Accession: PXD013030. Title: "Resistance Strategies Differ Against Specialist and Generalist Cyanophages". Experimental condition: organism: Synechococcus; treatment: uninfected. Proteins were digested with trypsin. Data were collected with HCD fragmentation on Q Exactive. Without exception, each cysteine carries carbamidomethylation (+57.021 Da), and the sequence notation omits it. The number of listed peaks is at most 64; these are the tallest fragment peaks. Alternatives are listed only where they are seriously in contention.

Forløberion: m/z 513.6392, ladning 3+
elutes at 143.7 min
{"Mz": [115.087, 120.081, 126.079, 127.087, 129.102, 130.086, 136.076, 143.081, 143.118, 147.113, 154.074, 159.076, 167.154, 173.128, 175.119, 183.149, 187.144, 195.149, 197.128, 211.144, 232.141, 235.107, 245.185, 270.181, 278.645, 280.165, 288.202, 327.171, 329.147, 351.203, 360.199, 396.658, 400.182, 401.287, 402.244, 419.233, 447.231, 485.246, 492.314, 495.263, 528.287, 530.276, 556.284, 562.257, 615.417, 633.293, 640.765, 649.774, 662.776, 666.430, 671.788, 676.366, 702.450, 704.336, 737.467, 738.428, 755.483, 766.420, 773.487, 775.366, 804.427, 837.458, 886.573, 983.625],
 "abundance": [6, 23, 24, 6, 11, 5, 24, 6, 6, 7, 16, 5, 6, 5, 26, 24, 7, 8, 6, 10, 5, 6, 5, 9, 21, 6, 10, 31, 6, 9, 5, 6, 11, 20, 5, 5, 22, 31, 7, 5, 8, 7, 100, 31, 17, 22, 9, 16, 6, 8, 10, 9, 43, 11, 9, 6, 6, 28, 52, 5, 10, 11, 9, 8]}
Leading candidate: RAQEAPIASTLLLR - 0.99
Modified residues: none; Formula: C67H119N21O20; Calculated monoisotopic mass: 1537.8940 Da; Error: +1.1 ppm; Matched intensity: 55%; Backbone bonds with an ion: 9 of 13; Order taken from the database: R1-E4, T10-L11
Fragment annotation: 159.08 internal AS, 175.12 y(1), 183.15 internal PI-CO, 211.14 internal PI, 278.65 b(5)²⁺, 288.20 y(2), 327.17 b(6)²⁺, 329.15 internal AQE, 400.18 internal AQEA, 401.29 y(3), 419.23 b(8)²⁺, 485.25 b(4), 492.31 y(9)²⁺, 528.29 a(5), 556.28 b(5), 615.42 y(5), 702.45 y(6), 738.43 a(7), 755.48 y(7)-H2O, 766.42 b(7), 773.49 y(7), 837.46 b(8), 886.57 y(8), 983.63 y(9)